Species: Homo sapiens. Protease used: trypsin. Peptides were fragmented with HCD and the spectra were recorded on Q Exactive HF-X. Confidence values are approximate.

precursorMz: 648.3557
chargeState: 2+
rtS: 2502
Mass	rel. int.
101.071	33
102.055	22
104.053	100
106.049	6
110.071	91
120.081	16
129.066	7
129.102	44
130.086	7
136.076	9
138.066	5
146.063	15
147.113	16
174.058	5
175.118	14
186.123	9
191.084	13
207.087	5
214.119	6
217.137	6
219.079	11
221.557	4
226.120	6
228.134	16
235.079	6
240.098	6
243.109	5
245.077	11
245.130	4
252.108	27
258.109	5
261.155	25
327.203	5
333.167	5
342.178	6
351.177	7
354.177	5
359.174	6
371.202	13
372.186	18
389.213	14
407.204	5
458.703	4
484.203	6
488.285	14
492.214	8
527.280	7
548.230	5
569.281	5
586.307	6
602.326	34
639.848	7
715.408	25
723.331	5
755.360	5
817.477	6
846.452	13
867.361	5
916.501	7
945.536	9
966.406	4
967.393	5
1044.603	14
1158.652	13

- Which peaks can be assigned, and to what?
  {"175.118": "y1 +R", "817.477": "y7", "945.536": "y8 +Q", "1044.603": "y9 +V", "1158.652": "y10 +N", "252.108": "b2 +HN", "351.177": "b3 +V", "333.167": "b3-H2O", "639.848": "p-NH3++", "342.178": "int. NVQ", "101.071": "Imm-Q", "110.071": "Imm-H"}

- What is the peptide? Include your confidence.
  HNVQTLDIISR (99%)
Likely co-fragmented peptide: MSM[Oxidation]KEVDEQMLNVQNK (3+, m/z 647.30): y1 147.113, b2 219.079, y2 261.155, y3 389.213, y4 488.285, y5 602.326, y6 715.408, y7 846.452